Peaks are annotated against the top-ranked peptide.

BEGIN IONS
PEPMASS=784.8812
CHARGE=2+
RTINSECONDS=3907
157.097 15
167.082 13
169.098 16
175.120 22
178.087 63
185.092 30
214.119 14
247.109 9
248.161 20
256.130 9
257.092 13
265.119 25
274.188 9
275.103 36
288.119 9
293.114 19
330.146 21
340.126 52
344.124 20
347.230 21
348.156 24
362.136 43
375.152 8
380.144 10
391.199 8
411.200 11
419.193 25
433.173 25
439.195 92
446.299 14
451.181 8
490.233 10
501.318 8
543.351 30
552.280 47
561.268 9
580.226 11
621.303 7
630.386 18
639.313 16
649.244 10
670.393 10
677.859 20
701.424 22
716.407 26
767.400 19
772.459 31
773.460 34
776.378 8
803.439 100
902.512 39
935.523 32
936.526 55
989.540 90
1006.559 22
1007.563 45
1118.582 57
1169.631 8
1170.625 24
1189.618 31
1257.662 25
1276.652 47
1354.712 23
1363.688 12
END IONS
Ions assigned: [(175.12, "y1+ +R"), (274.19, "y2+ +V"), (501.32, "y4+ +NI"), (716.41, "y6+ +SQ"), (803.44, "y7+ +S"), (902.51, "y8+ +V"), (989.54, "y9+ +S"), (1118.58, "y10+ +E"), (1189.62, "y11+ +A"), (1276.65, "y12+ +S"), (1363.69, "y13+ +S"), (293.11, "b2+ +[+42.0106]-YS"), (380.14, "b3+ +S"), (451.18, "b4+ +A"), (580.23, "b5+ +E"), (275.10, "b2-H2O+"), (362.14, "b3-H2O+"), (433.17, "b4-H2O+"), (649.24, "b6-H2O+"), (178.09, "a1+"), (265.12, "a2+"), (288.12, "internal SAE"), (375.15, "internal SSAE")]
Best candidate: [+42.0106]-YSSAESVSSQNIVR
Conf.: 0.85
Mods: acetylation on the N-terminus
Share of listed intensity explained: 43%
Backbone bonds with an ion: 11 of 13
Residues the ladder does not order: S9-Q10, N11-I12

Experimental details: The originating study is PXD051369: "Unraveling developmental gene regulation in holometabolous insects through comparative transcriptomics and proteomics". The specimen is from Bombyx mori. The sample: material: whole animal; time: pupa, day 3 post-pupation; stage: pupa. Proteins were cut into peptides with trypsin. Peptides were fragmented with HCD and the spectra were recorded on Orbitrap Exploris 480.